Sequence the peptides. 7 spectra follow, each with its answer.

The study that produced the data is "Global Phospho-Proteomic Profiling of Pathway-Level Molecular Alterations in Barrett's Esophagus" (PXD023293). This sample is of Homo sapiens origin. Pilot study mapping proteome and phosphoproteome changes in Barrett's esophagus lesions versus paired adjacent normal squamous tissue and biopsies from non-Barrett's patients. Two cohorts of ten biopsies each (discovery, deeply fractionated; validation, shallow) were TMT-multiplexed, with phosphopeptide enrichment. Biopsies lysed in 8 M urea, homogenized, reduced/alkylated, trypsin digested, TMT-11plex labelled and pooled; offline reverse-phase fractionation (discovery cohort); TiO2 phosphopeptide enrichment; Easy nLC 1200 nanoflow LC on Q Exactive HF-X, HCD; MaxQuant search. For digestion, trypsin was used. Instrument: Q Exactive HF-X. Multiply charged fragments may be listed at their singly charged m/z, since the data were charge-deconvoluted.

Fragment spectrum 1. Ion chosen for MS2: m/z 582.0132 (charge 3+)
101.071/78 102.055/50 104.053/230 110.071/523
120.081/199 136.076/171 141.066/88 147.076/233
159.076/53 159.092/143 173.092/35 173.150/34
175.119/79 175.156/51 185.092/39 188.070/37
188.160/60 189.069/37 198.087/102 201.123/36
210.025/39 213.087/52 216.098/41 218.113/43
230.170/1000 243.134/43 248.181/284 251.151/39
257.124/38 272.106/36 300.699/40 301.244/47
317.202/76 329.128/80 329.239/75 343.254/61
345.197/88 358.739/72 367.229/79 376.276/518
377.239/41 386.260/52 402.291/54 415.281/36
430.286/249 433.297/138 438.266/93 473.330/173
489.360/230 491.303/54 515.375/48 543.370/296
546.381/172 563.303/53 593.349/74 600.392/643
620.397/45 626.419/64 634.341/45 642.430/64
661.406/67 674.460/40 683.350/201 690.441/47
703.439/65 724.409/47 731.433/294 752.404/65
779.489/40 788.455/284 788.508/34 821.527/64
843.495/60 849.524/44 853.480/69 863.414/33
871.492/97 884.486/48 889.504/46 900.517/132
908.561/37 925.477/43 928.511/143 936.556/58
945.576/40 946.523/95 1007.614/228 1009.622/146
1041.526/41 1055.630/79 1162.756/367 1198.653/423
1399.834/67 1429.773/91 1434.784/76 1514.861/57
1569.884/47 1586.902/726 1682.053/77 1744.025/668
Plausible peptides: {"[TMT6plex]-DK[TMT6plex]FSFDLGK[TMT6plex]": "99%"}
Elemental formula: C73[13C]12H133N14[15N]3O21; Error: +0.1 ppm; Cleavages seen: 7 of 8
Explained peaks: 120.081 imm F; 230.170 cleaved tag; 317.202 a1; 345.197 b1; 376.276 y1; 433.297 y2; 546.381 y3; 661.406 y4; 674.460 a2; 821.527 a3; 849.524 b3; 908.561 a4; 936.556 b4; 1198.653 b6; 1399.834 y8; 1744.025 precursor

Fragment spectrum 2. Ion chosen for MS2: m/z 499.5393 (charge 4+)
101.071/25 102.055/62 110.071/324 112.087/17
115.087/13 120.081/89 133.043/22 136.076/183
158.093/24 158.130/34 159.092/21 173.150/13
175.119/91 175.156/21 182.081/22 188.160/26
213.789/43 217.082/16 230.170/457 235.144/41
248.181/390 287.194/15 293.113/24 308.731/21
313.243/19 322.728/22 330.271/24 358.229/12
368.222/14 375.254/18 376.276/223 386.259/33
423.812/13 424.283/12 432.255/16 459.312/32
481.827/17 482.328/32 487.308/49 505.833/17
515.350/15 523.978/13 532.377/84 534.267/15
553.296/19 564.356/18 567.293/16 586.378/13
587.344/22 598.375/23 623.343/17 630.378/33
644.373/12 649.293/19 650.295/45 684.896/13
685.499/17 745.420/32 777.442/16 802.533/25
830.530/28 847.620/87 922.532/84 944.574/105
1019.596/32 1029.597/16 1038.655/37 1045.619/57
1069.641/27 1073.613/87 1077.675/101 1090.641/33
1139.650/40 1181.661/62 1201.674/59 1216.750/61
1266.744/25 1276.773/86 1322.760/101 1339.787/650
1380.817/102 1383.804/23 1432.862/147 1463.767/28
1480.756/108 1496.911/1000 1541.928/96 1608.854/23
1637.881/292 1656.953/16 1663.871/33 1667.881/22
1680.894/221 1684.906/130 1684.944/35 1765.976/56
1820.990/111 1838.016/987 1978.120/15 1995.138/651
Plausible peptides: {"[TMT6plex]-GK[TMT6plex]WNEQFDRK[TMT6plex]": "90%"}
Elemental formula: C82[13C]12H146N21[15N]3O23; Error: -1.3 ppm; Cleavages seen: 8 of 9
Explained peaks: 101.071 imm Q; 102.055 imm E; 112.087 imm R-NH3; 120.081 imm F; 159.092 imm W; 230.170 cleaved tag; 287.194 b1; 322.728 b2 2+; 376.276 y1; 515.350 y2-NH3; 532.377 y2; 630.378 y3-NH3; 777.442 y4-NH3; 802.533 a3; 830.530 b3; 922.532 y5; 944.574 b4; 1045.619 a5; 1073.613 b5; 1201.674 b6; 1463.767 b8; 1995.138 precursor

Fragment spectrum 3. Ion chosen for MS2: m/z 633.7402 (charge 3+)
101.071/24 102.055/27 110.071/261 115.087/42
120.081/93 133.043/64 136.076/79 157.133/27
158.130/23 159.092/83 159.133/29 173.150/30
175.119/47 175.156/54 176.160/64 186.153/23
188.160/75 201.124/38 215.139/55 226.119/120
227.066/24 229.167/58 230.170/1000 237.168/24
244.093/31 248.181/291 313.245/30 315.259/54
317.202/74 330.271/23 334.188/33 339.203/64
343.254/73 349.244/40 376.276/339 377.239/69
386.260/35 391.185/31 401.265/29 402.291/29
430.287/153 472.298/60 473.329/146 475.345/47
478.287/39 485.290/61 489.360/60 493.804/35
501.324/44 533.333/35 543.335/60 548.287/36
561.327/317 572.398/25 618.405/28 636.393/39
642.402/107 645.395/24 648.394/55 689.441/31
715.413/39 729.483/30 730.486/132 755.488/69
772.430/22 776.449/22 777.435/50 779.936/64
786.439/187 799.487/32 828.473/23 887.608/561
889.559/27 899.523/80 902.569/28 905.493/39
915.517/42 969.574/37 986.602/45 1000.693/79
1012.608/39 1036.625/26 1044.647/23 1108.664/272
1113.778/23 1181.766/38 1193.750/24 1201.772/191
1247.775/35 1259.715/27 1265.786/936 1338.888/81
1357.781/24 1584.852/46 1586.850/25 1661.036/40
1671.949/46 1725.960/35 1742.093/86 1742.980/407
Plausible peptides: {"[TMT6plex]-SLMPQIIPGK[TMT6plex]K[TMT6plex]": "99%"}
Elemental formula: C79[13C]12H158N17[15N]3O20S; Error: -0.4 ppm; Cleavages seen: 7 of 10
Explained peaks: 101.071 imm Q; 230.170 cleaved tag; 317.202 b1; 339.203 internal PQI; 376.276 y1; 402.291 a2; 430.287 b2; 533.333 a3; 561.327 b3; 786.439 b5; 887.608 y4; 899.523 b6; 1000.693 y5; 1012.608 b7; 1113.778 y6; 1338.888 y8

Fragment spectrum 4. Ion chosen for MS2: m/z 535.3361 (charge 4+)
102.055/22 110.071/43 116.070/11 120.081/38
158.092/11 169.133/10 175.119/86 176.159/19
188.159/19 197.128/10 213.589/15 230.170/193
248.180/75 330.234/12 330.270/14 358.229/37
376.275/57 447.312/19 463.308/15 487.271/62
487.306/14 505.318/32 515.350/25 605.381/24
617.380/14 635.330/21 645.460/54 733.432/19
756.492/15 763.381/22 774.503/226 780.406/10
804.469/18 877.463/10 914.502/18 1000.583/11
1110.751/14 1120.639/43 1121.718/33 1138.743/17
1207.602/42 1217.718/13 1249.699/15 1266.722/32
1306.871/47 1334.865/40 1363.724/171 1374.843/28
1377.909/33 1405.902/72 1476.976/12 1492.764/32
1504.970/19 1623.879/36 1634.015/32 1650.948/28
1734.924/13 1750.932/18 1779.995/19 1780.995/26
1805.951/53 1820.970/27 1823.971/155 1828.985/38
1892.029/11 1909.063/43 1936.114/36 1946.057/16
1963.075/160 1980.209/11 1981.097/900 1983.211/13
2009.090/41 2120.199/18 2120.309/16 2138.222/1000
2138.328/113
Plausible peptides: {"[TMT6plex]-RVPQAK[TMT6plex]PVAVEEK[TMT6plex]": "90%"}
Elemental formula: C88[13C]12H171N22[15N]3O25; Error: -1.8 ppm; Cleavages seen: 6 of 12
Explained peaks: 102.055 imm E; 230.170 cleaved tag; 376.275 y1; 487.306 y2-H2O; 505.318 y2; 733.432 y4; 804.469 y5; 1000.583 y7; 1110.751 a6; 1121.718 b6-NH3; 1138.743 b6; 1306.871 a8; 1334.865 b8; 1377.909 a9; 1405.902 b9; 1476.976 a10; 1504.970 b10; 1634.015 b11; 2138.328 precursor

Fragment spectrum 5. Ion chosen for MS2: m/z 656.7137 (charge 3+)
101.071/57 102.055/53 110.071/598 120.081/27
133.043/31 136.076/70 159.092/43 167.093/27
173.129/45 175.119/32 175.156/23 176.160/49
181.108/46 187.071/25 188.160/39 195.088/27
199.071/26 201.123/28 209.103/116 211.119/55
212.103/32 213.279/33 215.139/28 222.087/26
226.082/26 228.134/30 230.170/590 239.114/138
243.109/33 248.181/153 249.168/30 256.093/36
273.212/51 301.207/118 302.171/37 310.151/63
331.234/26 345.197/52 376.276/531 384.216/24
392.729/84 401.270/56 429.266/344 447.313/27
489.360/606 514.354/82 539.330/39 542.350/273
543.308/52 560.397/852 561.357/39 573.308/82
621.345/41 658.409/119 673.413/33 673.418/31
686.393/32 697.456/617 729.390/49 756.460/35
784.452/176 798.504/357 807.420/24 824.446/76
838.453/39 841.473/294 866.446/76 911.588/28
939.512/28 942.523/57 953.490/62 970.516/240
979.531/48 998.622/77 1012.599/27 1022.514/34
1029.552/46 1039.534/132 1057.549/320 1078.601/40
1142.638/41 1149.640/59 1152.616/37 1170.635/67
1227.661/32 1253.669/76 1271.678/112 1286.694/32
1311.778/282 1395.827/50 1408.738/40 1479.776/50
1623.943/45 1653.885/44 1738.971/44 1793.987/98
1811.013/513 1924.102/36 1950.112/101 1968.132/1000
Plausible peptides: {"[TMT6plex]-DLDINRPGTVPNAK[TMT6plex]": "90%"}
Elemental formula: C80[13C]8H148N22[15N]2O26; Error: -0.7 ppm; Cleavages seen: 8 of 13
Explained peaks: 230.170 cleaved tag; 345.197 b1; 376.276 y1; 447.313 y2; 561.357 y3; 573.308 b3; 658.409 y4; 686.393 b4; 939.512 b6-NH3; 1012.599 y8; 1395.827 y11; 1623.943 y13; 1968.132 precursor

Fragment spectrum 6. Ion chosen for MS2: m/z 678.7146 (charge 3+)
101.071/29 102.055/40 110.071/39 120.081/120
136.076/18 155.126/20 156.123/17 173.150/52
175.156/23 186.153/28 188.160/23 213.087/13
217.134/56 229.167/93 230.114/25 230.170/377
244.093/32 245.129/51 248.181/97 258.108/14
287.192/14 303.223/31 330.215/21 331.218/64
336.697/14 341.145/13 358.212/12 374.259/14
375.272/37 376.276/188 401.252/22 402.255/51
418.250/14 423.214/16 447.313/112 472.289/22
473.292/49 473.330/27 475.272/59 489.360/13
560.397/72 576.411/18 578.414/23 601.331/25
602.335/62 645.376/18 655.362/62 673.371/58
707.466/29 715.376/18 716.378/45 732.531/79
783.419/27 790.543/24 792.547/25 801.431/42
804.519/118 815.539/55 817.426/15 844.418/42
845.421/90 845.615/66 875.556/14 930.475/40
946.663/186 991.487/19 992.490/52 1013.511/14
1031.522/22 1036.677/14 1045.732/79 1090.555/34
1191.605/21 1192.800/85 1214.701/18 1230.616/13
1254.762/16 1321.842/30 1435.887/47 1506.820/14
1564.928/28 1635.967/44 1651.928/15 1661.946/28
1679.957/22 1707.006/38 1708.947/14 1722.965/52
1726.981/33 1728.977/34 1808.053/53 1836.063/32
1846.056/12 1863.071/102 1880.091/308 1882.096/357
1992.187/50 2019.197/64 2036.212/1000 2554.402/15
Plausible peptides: {"[TMT6plex]-STGPTQETQAPFIAK[TMT6plex]": "98%"}
Elemental formula: C85[13C]8H150N20[15N]2O28; Error: +1.0 ppm; Cleavages seen: 12 of 14
Explained peaks: 101.071 imm Q; 102.055 imm E; 120.081 imm F; 230.170 cleaved tag; 376.276 y1; 418.250 b2; 447.313 y2; 475.272 b3; 560.397 y3; 645.376 a5; 655.362 b5-H2O; 673.371 b5; 707.466 y4; 783.419 b6-H2O; 801.431 b6; 804.519 y5; 875.556 y6; 930.475 b7; 1013.511 b8-H2O; 1031.522 b8; 1230.616 b10

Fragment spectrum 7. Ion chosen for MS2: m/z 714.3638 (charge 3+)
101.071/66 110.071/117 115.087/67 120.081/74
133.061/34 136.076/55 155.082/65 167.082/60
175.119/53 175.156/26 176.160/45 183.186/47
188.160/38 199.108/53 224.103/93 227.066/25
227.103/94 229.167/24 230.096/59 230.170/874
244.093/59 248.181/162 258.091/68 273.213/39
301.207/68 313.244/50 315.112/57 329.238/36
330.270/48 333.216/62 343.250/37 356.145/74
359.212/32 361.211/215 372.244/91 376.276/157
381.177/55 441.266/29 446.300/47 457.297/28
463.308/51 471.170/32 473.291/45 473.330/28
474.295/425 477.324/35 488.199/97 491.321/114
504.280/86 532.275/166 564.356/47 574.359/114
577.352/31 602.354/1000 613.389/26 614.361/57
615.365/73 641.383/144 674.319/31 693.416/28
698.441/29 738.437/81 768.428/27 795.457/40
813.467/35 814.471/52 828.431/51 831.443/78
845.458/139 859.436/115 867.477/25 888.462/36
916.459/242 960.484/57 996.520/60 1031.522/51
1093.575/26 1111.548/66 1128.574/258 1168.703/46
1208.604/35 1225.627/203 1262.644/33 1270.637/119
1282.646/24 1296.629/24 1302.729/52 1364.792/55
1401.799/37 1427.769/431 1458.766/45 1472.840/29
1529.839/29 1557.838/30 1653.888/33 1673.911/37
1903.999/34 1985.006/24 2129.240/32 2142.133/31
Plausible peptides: {"[TMT6plex]-MLQPC[Carbamidomethyl]GPPADK[TMT6plex]PEEN": "99%"}
Elemental formula: C86[13C]8H151N21[15N]2O29S2; Error: -0.1 ppm; Cleavages seen: 11 of 14
Explained peaks: 101.071 imm Q; 133.061 y1; 230.170 cleaved tag; 244.093 y2-H2O; 315.112 internal PC[Carbamidomethyl]G; 333.216 a1; 356.145 internal PEE; 361.211 b1; 381.177 internal PPAD; 446.300 a2; 471.170 y4-NH3; 474.295 b2; 488.199 y4; 574.359 a3; 602.354 b3; 641.383 internal PADK[TMT6plex]; 738.437 internal PPADK[TMT6plex]; 828.431 y5-NH3; 831.443 a5; 845.458 y5; 859.436 b5; 867.477 internal PADK[TMT6plex]PE; 888.462 a6; 916.459 b6; 960.484 y6; 1031.522 y7; 1111.548 y8-NH3; 1128.574 y8; 1208.604 y9-NH3; 1225.627 y9; 1282.646 y10; 1296.629 b10; 1653.888 b11